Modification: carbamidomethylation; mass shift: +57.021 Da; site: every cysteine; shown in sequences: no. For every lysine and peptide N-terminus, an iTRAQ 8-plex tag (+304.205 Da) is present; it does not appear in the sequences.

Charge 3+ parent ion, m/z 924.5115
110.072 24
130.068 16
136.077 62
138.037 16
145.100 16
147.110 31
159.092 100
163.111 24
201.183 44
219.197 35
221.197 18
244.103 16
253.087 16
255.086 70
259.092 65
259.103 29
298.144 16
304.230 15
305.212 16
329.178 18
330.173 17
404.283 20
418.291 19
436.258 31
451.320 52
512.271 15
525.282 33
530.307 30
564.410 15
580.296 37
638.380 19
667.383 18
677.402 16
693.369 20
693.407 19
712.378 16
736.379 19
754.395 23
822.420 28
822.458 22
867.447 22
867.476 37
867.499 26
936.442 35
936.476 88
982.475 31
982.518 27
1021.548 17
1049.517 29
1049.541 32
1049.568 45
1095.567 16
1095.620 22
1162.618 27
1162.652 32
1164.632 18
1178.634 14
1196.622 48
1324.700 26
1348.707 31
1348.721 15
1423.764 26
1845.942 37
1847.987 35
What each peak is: [(530.307, "y4"), (754.395, "y6 +SH"), (867.476, "y7 +L"), (982.518, "y8 +D"), (1196.622, "y10 +TL"), (1324.700, "y11 +Q"), (1423.764, "y12 +V"), (712.378, "y12++"), (436.258, "b1 +M"), (580.296, "b3 +GS"), (822.420, "b5 +IE"), (936.476, "b6 +N"), (1049.568, "b7 +L"), (1162.652, "b8 +L"), (1348.721, "b9 +W"), (1178.634, "b18++"), (736.379, "y6-H2O"), (110.072, "imm H"), (159.092, "imm W"), (305.212, "intact tag")]
Putative IDs: {"MGSIENLLWVQTLDLSHNQLR": "99%"}
Calculated monoisotopic mass: 2770.4743 Da
Explained intensity: 37%
Cleavages seen: 14 of 20
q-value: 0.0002
Neutral mass: 2770.513 Da
Order taken from the database: G2-S3, I4-E5, T12-L13, S16-H17, Q19-R21

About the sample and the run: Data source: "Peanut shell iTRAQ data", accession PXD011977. Source species: Arachis hypogaea. Recorded for this sample: run type: fraction series; material: shell; extract: high-pH reversed-phase peptide fraction; itraq channels: mixed treatment conditions. Proteins were digested with trypsin. The spectra were recorded on TripleTOF 5600.